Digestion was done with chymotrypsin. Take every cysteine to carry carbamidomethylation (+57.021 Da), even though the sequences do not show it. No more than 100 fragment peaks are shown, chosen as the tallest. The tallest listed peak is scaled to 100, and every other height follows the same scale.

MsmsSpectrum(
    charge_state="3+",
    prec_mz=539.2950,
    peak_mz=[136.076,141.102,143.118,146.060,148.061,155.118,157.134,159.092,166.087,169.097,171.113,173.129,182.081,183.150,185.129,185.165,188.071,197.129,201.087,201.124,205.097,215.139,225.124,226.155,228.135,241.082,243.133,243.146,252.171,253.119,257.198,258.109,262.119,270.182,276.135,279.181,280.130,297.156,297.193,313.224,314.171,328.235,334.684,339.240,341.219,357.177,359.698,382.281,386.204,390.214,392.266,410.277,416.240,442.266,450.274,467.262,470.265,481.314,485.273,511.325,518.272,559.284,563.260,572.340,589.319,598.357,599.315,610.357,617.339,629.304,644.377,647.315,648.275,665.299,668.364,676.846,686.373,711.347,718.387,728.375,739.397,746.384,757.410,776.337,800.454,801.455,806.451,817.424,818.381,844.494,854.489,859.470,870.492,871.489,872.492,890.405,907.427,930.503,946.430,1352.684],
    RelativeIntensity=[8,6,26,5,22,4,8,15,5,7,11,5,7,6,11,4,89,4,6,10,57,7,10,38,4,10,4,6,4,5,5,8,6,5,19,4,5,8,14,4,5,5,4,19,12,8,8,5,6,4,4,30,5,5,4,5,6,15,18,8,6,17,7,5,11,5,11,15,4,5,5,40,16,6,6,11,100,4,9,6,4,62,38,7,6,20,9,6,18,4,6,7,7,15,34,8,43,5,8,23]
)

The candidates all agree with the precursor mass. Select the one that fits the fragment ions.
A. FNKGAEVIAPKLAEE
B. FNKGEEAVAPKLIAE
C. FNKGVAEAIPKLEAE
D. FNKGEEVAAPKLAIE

A, i.e. FNKGAEVIAPKLAEE. Tally of matched b and y ions: 12 for A, 3 for B, 10 for C and 3 for D.

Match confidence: 99%
Fragment assignments: y1 = 148.061, internal GAE = 258.109, b2 = 262.119, internal APK = 297.193, internal KLA = 313.224, internal LAE = 314.171, y6-H2O++ = 334.684, internal PKL = 339.240, internal GAEV = 357.177, internal KGAE = 386.204, b3 = 390.214, internal IAPK = 410.277, internal KLAE = 442.266, b5 = 518.272, y5 = 589.319, b6-H2O = 629.304, b6 = 647.315, y6-H2O = 668.364, y6 = 686.373, a7 = 718.387, b7-H2O = 728.375, y7-H2O = 739.397, b7 = 746.384, y7 = 757.410, b8 = 859.470, y8 = 870.492, b9 = 930.503